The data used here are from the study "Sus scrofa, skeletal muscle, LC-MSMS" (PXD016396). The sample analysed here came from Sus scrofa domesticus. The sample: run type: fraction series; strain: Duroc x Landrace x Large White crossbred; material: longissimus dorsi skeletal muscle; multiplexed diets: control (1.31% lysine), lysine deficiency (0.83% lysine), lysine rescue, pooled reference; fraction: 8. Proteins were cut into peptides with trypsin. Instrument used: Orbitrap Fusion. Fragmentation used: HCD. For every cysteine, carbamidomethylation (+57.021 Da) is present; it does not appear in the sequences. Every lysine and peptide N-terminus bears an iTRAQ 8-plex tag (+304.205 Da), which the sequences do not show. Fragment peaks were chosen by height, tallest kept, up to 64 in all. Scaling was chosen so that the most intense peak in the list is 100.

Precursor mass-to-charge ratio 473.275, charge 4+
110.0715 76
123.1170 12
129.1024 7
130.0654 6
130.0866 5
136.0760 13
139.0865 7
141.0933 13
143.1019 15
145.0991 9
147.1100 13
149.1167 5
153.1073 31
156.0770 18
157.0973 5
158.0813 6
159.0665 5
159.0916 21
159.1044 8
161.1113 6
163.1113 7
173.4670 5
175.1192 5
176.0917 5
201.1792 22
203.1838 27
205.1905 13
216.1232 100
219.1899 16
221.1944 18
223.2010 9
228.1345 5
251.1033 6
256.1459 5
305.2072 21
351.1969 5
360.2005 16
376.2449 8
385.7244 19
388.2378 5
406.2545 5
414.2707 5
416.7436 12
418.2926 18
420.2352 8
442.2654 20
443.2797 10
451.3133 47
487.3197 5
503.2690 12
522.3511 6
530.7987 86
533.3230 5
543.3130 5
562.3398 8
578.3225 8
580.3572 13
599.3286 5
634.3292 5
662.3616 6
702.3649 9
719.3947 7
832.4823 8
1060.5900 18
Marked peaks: {"y1+ +K": 451.3133, "y2+ +E": 580.3572, "b3+ +REE": 719.3947, "b3++": 360.2005, "b4+ +L": 832.4823, "b4++": 416.7436, "b6+ +LD": 1060.5900, "b6++": 530.7987, "b7++ +H": 599.3286, "y2-H2O+": 562.3398, "b3-NH3+": 702.3649, "b3-H2O++": 351.1969, "imm(H)": 110.0715}
Call: REELLDHLEK - high, 99%
PTMs: only the fixed ones
Monoisotopic mass: 1889.0832 Da
Bond coverage: 6 of 9
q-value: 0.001
Precursor neutral mass: 1889.071 Da